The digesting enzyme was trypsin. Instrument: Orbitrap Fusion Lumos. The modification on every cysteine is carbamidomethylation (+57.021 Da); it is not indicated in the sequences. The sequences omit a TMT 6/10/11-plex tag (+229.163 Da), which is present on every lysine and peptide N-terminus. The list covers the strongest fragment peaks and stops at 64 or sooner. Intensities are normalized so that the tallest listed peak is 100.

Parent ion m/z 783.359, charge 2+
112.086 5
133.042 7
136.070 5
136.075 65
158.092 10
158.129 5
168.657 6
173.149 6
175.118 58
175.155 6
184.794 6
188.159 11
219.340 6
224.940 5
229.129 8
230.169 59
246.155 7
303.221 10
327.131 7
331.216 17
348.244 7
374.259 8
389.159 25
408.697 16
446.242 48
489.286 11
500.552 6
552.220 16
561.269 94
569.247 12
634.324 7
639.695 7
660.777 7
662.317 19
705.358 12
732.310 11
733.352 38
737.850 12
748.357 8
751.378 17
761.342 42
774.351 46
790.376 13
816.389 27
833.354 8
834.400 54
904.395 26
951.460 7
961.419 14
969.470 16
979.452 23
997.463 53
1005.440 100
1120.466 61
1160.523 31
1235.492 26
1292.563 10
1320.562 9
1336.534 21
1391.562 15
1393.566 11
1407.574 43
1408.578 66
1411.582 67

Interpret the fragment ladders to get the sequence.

With a charge of 2+, the precursor at m/z 783.359 amounts to 1564.703 Da as a neutral molecule.

y ladder as read from the C-terminus, with water plus a proton (19.018) as the base:
y1 175.118: +156.100 = R
y2 246.155: +71.037 = A
y4 569.247: +323.092 = possibly C(+57.02) + Y (order not shown)
y5 732.310: +163.063 = Y
y6 833.354: +101.044 = T
y7 904.395: +71.041 = A
y8 1005.440: +101.045 = T
y9 1120.466: +115.026 = D
y10 1235.492: +115.026 = D
Gap from the last y ion to MH+: 330.22 = T with the terminal +229.16

In the b series, reading runs from the N-terminus and begins at a proton (1.007):
b1 331.216: +330.209 = T with the terminal +229.16
b2 446.242: +115.026 = D
b3 561.269: +115.027 = D
b4 662.317: +101.048 = T
b5 733.352: +71.035 = A
b6 834.400: +101.048 = T
b7 997.463: +163.063 = Y
b8 1160.523: +163.060 = Y
b9 1320.562: +160.039 = C(+57.02)
Beyond the last b ion, up to the whole peptide (MH+, less water): 227.14 = possibly A + R, or L/I + N, or Q + V (order not shown)

The peptide in the match is TDDTATYYCAR, at 1564.703 Da by calculation.

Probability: 99%
Peaks accounted for:
112.086,immonium R-NH3
133.042,immonium C(cam)
136.075,immonium Y
158.092,y1-NH3
175.118,y1
229.129,y2-NH3
230.169,intact tag
246.155,y2
303.221,a1
327.131,YY internal
331.216,b1
389.159,y3-NH3
446.242,b2
552.220,y4-NH3
561.269,b3
569.247,y4
634.324,a4
662.317,b4
705.358,a5
732.310,y5
733.352,b5
774.351,p-H2O(2+)
816.389,b6-H2O
833.354,y6
834.400,b6
904.395,y7
969.470,a7
979.452,b7-H2O
997.463,b7
1005.440,y8
1120.466,y9
1160.523,b8
1235.492,y10
1292.563,a9
1320.562,b9